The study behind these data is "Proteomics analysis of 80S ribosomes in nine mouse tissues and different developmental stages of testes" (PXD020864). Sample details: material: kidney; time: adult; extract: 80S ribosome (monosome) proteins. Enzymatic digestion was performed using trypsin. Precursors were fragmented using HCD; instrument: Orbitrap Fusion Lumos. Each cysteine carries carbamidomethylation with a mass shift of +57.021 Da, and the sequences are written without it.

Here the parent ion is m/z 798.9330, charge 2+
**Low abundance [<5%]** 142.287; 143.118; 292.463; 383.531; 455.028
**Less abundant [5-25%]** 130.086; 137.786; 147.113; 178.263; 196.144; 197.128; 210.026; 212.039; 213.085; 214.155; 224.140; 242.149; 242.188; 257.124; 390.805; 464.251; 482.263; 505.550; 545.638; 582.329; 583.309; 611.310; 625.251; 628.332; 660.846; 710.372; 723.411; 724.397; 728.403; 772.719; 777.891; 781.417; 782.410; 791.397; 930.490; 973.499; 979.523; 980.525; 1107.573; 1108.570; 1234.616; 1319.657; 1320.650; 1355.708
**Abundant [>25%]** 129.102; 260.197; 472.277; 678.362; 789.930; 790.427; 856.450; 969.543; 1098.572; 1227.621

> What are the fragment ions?
129.102 y1-H2O, 130.086 y1-NH3, 147.113 y1, 213.085 internal-PD, 214.155 a2, 224.140 b2-H2O, 242.149 b2, 242.188 y2-H2O, 257.124 internal-QQ, 260.197 y2, 472.277 y4, 482.263 b4-NH3, 582.329 y5-H2O, 583.309 y5-NH3, 611.310 b5-NH3, 628.332 b5, 678.362 y12 2+, 710.372 y6-H2O, 723.411 b6-H2O, 724.397 b6-NH3, 728.403 y6, 781.417 b7-NH3, 782.410 y7-NH3, 789.930 parent-H2O 2+, 790.427 parent-NH3 2+, 856.450 y8, 969.543 y9, 979.523 b9-H2O, 980.525 b9-H2O M+1, 1098.572 y10, 1107.573 b10-H2O, 1108.570 b10-NH3, 1227.621 y11, 1319.657 b12-H2O, 1320.650 b12-NH3, 1355.708 y12

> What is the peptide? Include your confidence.
1. QLKEELGAQQPDLK: very strong

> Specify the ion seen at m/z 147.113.
Identity of m/z 147.113: y1 - the last residue (K), charge 1+.

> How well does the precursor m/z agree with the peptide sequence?
A theoretical m/z of 798.9332 puts the error at -0.3 ppm.

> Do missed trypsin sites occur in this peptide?
1; cleavage was missed after K3.